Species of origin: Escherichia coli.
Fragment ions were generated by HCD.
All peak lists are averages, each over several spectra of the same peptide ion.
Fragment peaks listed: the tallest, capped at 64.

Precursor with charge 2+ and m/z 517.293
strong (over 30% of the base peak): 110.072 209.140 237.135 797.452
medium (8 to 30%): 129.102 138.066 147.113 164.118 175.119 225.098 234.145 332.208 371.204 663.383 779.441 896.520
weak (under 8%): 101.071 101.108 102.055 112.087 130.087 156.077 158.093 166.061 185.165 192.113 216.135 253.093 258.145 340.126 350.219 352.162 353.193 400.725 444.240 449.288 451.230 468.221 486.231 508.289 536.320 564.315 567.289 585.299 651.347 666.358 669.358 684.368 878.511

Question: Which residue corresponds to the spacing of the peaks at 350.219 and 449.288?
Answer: The difference is 99.069, which corresponds to valine (V), residue mass 99.068.

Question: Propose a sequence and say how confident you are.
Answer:
  HVLVVDHSK (confident, 99%)

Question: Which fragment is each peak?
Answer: immonium K 101.108, immonium H 110.072, y1-H2O 129.102, y1-NH3 130.087, y1 147.113, a2 209.140, y2-H2O 216.135, internal HS 225.098, y2 234.145, b2 237.135, internal DH 253.093, b3-H2O 332.208, internal DHS 340.126, b3 350.219, internal VDH 352.162, y3-H2O 353.193, y3 371.204, b7++ 400.725, b8++ 444.240, b4 449.288, internal VVDH 451.230, y4-H2O 468.221, y4 486.231, p-H2O++ 508.289, y5-H2O 567.289, y5 585.299, b6 663.383, y6-H2O 666.358, y6 684.368, y7-H2O 779.441, y7 797.452, y8-H2O 878.511, y8 896.520

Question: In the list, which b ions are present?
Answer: b2, b3, b4, b6, b7 and b8.

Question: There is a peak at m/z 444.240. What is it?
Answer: That peak, m/z 444.240, is b8++: the first 8 residues (HVLVVDHS), charge 2+.

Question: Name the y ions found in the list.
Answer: y1, y2, y3, y4, y5, y6, y7 and y8.

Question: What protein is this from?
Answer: Deoxyribose operon repressor (deoR, P0ACK5), residues 203 to 211.